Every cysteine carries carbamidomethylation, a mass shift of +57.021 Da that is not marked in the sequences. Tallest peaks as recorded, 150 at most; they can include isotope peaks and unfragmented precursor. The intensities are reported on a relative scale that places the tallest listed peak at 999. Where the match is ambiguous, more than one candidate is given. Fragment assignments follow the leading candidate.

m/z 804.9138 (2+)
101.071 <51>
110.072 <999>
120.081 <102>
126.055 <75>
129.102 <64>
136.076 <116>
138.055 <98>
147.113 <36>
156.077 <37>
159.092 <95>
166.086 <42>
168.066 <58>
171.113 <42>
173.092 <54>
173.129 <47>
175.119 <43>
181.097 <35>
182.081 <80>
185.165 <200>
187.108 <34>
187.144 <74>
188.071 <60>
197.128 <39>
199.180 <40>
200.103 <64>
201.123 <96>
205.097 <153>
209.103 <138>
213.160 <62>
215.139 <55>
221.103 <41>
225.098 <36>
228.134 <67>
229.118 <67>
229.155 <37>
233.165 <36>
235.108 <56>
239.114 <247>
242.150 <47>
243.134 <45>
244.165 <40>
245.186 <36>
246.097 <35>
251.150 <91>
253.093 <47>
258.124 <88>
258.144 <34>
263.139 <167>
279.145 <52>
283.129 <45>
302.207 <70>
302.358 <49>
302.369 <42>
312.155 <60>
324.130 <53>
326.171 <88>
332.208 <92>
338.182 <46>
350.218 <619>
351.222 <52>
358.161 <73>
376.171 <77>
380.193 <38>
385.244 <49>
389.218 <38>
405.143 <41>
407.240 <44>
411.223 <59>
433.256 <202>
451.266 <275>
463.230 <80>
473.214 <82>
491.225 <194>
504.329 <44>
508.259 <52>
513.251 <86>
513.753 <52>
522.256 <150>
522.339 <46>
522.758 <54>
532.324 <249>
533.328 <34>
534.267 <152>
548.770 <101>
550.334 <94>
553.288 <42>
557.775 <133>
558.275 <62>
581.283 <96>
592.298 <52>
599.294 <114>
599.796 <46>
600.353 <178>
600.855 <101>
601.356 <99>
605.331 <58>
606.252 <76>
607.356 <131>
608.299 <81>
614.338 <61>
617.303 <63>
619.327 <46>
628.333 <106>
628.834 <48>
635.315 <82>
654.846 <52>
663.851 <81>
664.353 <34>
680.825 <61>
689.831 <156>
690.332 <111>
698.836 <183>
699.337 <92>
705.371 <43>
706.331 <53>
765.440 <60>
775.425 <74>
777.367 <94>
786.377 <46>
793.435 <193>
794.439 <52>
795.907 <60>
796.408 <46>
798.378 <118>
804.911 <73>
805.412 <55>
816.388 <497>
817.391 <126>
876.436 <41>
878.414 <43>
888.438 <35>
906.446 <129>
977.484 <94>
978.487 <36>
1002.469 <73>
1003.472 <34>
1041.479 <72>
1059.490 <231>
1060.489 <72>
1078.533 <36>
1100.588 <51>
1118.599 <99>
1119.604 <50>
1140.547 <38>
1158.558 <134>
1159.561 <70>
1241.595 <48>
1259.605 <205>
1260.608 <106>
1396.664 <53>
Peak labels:
ion	m/z
y1+	182.081
y2+	283.129
y4+	491.225
y5+	606.252
y7+	816.388
y8+	1002.469
y9+	1059.490
y10+	1158.558
y11+	1259.605
y12+	1396.664
y12++	698.836
b2+	213.160
b3+	350.218
b4+	451.266
b5+	550.334
b6+	607.356
b7+	793.435
b10+	1118.599
b11++	628.333
b12++	663.851
y4-H2O+	473.214
y7-H2O+	798.378
y9-H2O+	1041.479
y10-H2O+	1140.547
y11-H2O+	1241.595
y12-H2O++	689.831
b3-H2O+	332.208
b4-H2O+	433.256
b5-H2O+	532.324
b7-H2O+	775.425
b10-H2O+	1100.588
b11-H2O++	619.327
b12-H2O++	654.846
b13-H2O++	705.371
a2+	185.165
a5+	522.339
a7+	765.440
precursor-H2O++	795.907
precursor++	804.911
internal-AT	173.092
internal-TV-CO	173.129
internal-TV	201.123
internal-HA	209.103
internal-HT-H2O	221.103
internal-DH-CO	225.098
internal-LD	229.118
internal-HT	239.114
internal-IH	251.150
internal-DH	253.093
internal-TVG	258.144
internal-DHA	324.130
internal-PLD	326.171
internal-HTV	338.182
internal-PLDH	463.230
internal-PLDHA	534.267
internal-PLDHAT	635.315
Imm-H	110.072
Imm-Y	136.076
Imm-W	159.092
b3+ isotope	351.222
b5-H2O+ isotope	533.328
b11++ isotope	628.834
b12++ isotope	664.353
y12-H2O++ isotope	690.332
y12++ isotope	699.337
b7+ isotope	794.439
precursor-H2O++ isotope	796.408
precursor++ isotope	805.412
y7+ isotope	817.391
y8+ isotope	1003.472
y9+ isotope	1060.489
b10+ isotope	1119.604
y10+ isotope	1159.561
y11+ isotope	1260.608
Putative peptide: VIHTVGWPLDHATY, probability 99%
PTMs: none; Molecular formula: C76H109N19O20; Monoisotopic mass: 1607.8096 Da; Error: +2.1 ppm; Intensity explained: 64%; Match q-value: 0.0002; Observed mass: 1607.813 Da; Cleavage: one end was not made by the enzyme

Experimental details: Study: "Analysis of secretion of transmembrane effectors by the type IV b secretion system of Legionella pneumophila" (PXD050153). The biological source of the sample is Legionella pneumophila. The protease here was trypsin. Spectra were acquired by HCD fragmentation; the instrument was Q Exactive.